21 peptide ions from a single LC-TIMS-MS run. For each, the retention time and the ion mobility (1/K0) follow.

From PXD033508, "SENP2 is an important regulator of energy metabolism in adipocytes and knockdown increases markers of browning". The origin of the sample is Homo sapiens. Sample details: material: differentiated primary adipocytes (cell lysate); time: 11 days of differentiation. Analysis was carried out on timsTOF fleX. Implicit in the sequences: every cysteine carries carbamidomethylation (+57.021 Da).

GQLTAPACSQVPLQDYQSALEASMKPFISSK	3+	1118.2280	73.7	1.090
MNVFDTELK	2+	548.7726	36.8	0.884
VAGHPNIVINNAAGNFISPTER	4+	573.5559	36.5	0.906
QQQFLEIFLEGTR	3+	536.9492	74.8	0.795
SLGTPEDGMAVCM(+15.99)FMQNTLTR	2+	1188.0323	64.7	1.218
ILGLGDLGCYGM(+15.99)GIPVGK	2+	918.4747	59.9	1.108
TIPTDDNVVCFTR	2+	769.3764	32.8	1.013
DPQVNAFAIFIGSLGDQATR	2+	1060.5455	80.4	1.176
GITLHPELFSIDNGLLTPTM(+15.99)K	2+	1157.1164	62.3	1.247
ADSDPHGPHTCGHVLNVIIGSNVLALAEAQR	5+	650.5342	57.7	0.941
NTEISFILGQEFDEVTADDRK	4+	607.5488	71.5	0.856
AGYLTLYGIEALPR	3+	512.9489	62.6	0.788
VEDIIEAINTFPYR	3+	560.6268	71.2	0.834
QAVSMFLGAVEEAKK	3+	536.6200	45.8	0.846
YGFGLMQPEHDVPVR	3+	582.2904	38.4	0.889
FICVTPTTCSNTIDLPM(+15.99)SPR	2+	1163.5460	42.2	1.213
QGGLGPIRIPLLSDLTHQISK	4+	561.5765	70.4	0.865
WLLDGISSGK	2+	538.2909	45.7	0.829
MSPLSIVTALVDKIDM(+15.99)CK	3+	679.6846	80.6	0.947
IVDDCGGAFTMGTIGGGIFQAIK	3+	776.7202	76.2	1.011
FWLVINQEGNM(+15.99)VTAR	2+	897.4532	53.5	1.077